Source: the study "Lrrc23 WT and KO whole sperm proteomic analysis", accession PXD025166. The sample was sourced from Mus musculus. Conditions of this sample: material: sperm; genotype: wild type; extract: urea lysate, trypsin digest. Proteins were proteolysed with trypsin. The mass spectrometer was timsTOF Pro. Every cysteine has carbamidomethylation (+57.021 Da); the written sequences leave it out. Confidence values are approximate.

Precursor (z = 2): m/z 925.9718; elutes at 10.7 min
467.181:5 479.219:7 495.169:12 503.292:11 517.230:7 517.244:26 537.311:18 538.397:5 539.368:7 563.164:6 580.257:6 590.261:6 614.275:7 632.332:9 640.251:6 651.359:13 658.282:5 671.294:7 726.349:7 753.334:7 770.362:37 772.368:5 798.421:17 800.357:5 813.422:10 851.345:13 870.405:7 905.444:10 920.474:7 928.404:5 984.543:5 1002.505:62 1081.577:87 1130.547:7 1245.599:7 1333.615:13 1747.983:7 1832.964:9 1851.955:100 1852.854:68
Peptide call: LNEQEGVPSVFNPPPAR
Certainty: 0.90
PTMs: none
Elemental formula: C82H127N23O26
Calculated monoisotopic mass: 1849.9323 Da
Intensity explained: 29%
Cleavages seen: 6 of 16
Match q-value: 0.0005
Species: Mus musculus
Neutral mass: 1849.929 Da
Ions assigned:
y5 537.311
b5 614.275
y6 651.359
b6 671.294
b7-NH3 753.334
b7 770.362
y7 798.421
y10 1081.577